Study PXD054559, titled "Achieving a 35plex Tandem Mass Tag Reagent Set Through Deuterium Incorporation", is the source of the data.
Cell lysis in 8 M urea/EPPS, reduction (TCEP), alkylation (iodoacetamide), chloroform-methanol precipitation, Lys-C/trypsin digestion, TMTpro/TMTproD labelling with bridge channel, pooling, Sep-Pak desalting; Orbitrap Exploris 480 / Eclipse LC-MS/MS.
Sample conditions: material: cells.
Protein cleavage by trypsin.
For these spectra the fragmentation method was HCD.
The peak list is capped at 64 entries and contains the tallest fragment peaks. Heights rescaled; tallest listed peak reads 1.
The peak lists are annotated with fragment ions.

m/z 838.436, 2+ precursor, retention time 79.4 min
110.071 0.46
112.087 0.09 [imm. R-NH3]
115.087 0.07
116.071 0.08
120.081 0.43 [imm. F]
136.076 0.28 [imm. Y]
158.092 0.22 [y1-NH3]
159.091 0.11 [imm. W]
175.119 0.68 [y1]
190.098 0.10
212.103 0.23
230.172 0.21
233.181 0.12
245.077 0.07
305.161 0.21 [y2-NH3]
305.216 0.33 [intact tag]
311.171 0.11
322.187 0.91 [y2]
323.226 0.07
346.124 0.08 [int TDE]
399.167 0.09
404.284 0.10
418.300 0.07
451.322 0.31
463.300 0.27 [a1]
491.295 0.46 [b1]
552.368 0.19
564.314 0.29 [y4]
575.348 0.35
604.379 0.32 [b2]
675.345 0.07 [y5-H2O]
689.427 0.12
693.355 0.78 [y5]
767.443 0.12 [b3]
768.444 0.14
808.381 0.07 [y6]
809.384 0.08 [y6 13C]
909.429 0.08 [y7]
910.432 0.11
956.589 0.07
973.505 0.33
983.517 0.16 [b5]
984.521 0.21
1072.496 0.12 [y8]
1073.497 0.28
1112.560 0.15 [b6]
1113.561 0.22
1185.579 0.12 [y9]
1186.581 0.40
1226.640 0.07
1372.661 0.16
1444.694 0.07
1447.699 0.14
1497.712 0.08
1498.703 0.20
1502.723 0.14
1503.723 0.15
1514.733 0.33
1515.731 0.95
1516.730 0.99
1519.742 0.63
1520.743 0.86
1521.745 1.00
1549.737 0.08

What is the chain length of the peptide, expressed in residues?
Its length is 10 residues.

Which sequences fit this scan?
  [TMTpro]-WIYTDELEFR - high

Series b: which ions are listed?
b1, b2, b3, b5 and b6.

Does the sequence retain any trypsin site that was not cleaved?
No missed sites.